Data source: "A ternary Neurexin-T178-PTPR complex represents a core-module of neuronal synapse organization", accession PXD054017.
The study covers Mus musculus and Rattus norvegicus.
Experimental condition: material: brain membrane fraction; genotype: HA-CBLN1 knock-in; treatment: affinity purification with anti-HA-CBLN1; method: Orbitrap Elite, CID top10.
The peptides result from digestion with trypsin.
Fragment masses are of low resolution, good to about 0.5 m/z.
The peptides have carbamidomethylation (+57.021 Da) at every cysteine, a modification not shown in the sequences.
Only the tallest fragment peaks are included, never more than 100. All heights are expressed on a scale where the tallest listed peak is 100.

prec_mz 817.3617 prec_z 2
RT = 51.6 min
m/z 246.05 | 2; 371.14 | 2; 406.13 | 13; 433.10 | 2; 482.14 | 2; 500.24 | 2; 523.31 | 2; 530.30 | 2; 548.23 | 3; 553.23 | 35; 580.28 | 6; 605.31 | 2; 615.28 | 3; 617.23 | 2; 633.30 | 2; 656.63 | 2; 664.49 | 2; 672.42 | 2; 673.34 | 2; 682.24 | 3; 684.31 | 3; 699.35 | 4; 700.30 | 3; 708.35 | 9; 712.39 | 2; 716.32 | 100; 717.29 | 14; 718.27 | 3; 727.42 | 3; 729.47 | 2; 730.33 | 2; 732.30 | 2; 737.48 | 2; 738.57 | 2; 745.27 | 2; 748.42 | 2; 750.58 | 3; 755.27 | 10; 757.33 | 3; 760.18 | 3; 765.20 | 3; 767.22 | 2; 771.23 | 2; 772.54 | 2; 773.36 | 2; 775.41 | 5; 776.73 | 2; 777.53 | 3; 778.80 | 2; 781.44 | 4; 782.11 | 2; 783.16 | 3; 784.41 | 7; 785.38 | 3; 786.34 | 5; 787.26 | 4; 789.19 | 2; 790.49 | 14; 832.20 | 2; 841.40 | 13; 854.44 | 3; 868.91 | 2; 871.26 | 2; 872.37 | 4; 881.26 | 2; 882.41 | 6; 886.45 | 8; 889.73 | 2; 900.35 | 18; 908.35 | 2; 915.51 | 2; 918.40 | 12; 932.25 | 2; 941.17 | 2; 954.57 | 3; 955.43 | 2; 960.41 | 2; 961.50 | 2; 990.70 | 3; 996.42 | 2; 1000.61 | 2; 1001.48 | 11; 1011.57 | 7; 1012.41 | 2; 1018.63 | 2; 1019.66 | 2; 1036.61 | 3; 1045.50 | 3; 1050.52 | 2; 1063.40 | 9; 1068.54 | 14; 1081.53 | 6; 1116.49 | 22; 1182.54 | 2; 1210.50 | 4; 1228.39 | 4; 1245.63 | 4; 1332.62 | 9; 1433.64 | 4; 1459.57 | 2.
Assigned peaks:
| m/z | ion |
|---|---|
| 406.13 | y3 +CAR |
| 553.23 | y4 +F |
| 716.32 | y5 +Y |
| 886.45 | y7 +AV |
| 1001.48 | y8 +S[Formyl] |
| 1116.49 | y9 +D |
| 1245.63 | y10 +E |
| 1332.62 | y11 +S |
| 1433.64 | y12 +T |
| 633.30 | b6 |
| 918.40 | b9 +S[Formyl]AV |
| 1081.53 | b10 +Y |
| 1459.57 | b13 +FCA |
| 699.35 | y5-NH3 |
| 708.35 | y12-H2O(2+) |
| 500.24 | b5-H2O |
| 615.28 | b6-H2O |
| 730.33 | b7-H2O |
| 900.35 | b9-H2O |
| 1063.40 | b10-H2O |
| 1210.50 | b11-H2O |
| 605.31 | a6 |
| 717.29 | y5 13C |
Match: SLTSEDS[Formyl]AVYFCAR
Reliability: 0.90
Modifications: formylation on S7
Elemental formula: C69H104N18O26S
Theoretical neutral mass: 1632.7090 Da
Matched intensity: 55%
Cleavages seen: 10 of 13
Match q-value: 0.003
Order not fixed by the main ion series: S1-L2, A8-V9, C12-A13